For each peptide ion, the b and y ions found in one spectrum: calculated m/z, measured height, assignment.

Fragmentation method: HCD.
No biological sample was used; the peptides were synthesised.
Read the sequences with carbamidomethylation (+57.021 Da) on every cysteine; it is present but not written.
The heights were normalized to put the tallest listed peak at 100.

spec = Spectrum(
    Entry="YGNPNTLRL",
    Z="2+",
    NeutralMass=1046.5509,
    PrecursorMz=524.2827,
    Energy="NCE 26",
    data=[(132.10, 3, "y1"), (221.09, 19, "b2"), (288.20, 6, "y2"), (335.14, 32, "b3"), (357.22, 26, "y6(2+)"), (401.29, 3, "y3"), (414.24, 17, "y7(2+)"), (432.19, 1, "b4"), (458.74, 3, "b8(2+)"), (502.33, 6, "y4"), (616.38, 7, "y5"), (713.43, 100, "y6"), (827.47, 11, "y7"), (884.49, 20, "y8")]
)

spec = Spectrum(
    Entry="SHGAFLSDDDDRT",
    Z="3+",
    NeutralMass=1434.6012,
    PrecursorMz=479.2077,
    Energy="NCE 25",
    data=[(120.07, 6, "y1"), (225.10, 11, "b2"), (250.62, 1, "b5(2+)"), (276.17, 8, "y2"), (282.12, 3, "b3"), (307.16, 14, "b6(2+)"), (311.13, 7, "y5(2+)"), (350.67, 13, "b7(2+)"), (353.16, 14, "b4"), (368.64, 13, "y6(2+)"), (391.19, 28, "y3"), (408.19, 2, "b8(2+)"), (412.16, 28, "y7(2+)"), (465.70, 1, "b9(2+)"), (468.70, 3, "y8(2+)"), (500.23, 100, "b5"), (506.22, 43, "y4"), (542.23, 1, "y9(2+)"), (613.31, 58, "b6"), (621.25, 60, "y5"), (658.78, 2, "b12(2+)"), (700.34, 8, "b7"), (736.27, 51, "y6"), (815.37, 3, "b8"), (823.31, 41, "y7")]
)

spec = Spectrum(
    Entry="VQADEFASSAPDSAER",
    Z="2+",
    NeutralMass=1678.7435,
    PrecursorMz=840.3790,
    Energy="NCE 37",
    data=[(175.12, 35, "y1"), (228.13, 66, "b2"), (299.17, 10, "b3"), (304.16, 5, "y2"), (375.20, 7, "y3"), (414.20, 7, "b4"), (462.23, 100, "y4"), (543.24, 3, "b5"), (569.26, 2, "y11(2+)"), (577.26, 5, "y5"), (674.31, 58, "y6"), (745.35, 29, "y7"), (832.38, 37, "y8"), (919.41, 76, "y9"), (990.45, 75, "y10"), (1137.52, 48, "y11"), (1266.56, 24, "y12"), (1381.59, 19, "y13"), (1452.62, 36, "y14")]
)